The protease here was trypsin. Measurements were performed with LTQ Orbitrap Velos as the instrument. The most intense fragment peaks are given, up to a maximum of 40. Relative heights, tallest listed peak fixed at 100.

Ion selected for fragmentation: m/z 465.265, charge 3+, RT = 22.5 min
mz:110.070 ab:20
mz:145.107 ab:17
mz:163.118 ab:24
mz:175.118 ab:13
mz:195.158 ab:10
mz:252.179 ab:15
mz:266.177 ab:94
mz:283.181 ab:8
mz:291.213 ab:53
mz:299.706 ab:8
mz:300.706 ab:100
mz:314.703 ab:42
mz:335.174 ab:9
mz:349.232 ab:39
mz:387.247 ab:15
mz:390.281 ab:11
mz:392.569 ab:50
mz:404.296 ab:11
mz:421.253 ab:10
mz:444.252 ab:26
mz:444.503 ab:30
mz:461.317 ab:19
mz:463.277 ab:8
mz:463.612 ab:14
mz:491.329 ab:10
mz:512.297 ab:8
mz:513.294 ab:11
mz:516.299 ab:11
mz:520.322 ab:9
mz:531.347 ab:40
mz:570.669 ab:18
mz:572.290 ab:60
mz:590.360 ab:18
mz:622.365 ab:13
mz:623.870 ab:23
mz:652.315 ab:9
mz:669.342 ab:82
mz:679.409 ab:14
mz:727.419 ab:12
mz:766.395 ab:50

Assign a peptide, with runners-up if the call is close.
(+144.10)-K(+144.10)GGPPPPNWR
Chance of being right: 90%
Also possible: -

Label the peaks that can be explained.
- 266.177: b3++
- 669.342: y5
- 572.290: y4
- 766.395: y6
- 314.703: b4++
- 531.347: b3
- 145.107: cleaved tag
- 175.118: y1
- 652.315: y5-NH3
- 335.174: y5++

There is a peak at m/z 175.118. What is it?
The signal at m/z 175.118 corresponds to y1, namely the last residue (R), charge 1+.

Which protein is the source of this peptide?
Catenin delta-1 (CTNND1, O60716), residues 355 to 364.

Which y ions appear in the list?
y1, y4, y5 and y6.